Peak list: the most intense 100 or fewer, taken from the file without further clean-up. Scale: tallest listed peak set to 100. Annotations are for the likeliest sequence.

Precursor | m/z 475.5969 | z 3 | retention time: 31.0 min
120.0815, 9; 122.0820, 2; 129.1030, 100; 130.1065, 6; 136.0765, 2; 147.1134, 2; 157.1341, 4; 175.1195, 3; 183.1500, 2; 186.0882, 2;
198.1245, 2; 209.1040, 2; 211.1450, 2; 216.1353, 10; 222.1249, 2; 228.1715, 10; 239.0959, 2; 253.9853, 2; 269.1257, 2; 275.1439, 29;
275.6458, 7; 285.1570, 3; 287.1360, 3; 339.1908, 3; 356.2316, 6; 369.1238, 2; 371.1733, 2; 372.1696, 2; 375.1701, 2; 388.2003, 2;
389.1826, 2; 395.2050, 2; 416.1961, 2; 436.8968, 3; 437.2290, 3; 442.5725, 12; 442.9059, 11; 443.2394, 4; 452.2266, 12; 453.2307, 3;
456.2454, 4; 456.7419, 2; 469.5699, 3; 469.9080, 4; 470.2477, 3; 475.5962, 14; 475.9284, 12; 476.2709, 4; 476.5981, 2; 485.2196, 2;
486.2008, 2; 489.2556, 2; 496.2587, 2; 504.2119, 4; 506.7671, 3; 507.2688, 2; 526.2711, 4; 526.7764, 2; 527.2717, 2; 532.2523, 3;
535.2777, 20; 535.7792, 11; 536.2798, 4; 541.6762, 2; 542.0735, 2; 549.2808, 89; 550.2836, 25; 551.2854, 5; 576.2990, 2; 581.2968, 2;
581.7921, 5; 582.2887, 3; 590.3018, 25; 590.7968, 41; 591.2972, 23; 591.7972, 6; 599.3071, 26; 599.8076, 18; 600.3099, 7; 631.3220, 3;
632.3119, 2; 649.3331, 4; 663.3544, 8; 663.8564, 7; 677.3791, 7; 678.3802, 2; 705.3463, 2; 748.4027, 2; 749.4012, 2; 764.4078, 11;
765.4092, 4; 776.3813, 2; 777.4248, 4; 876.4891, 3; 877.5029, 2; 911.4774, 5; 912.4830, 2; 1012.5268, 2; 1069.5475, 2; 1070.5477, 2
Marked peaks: y1 175.1195; y3 395.2050; y4 452.2266; y5 549.2808; y5++ 275.1439; y6 677.3791; y6++ 339.1908; y7 764.4078; y8 911.4774; y8++ 456.2454; y9 1012.5268; y9++ 506.7671; y10 1069.5475; y10++ 535.2777; y11++ 599.3071; y12++ 663.3544; y12+++ 442.5725; b2 228.1715; b3 356.2316; b7 748.4027; y5-NH3 532.2523; y10-H2O++ 526.2711; y11-H2O++ 590.3018; y11-NH3++ 590.7968; b2-NH3 211.1450; b4-H2O++ 198.1245; prec+++ 475.5962; QG internal 186.0882; SK internal 216.1353; QGT-H2O internal 269.1257; QGT internal 287.1360; PGGY internal 375.1701; F immonium 120.0815; Y immonium 136.0765; y5++ 13C 275.6458; y12+++ 13C 442.9059; y12+++ 13C2 443.2394; y4 13C 453.2307; prec+++ 13C 475.9284; y9++ 13C 507.2688; y10-H2O++ 13C 526.7764; y10++ 13C 535.7792; y10++ 13C2 536.2798; y5 13C 550.2836; y5 13C2 551.2854; y11-NH3++ 13C 591.2972; y11-NH3++ 13C2 591.7972; y11++ 13C 599.8076; y11++ 13C2 600.3099; y12++ 13C 663.8564; y6 13C 678.3802; b7 13C 749.4012; y7 13C 765.4092; y8 13C 912.4830; y10 13C 1070.5477
Call: VKQGTFSKPGGYR
Posterior probability: 99%
Molecular formula: C64H101N19O18
Calculated mass: 1423.7572 Da
Bond coverage: 11 of 12
From protein: Guanylate-binding protein 2 (GBP2, P32456)
Position in protein: 420-432
Protein's organism: Homo sapiens
Observed mass: 1423.769 Da
Order not shown by the fragments: G11-Y12

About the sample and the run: Origin (species): Homo sapiens. Fragmentation: HCD.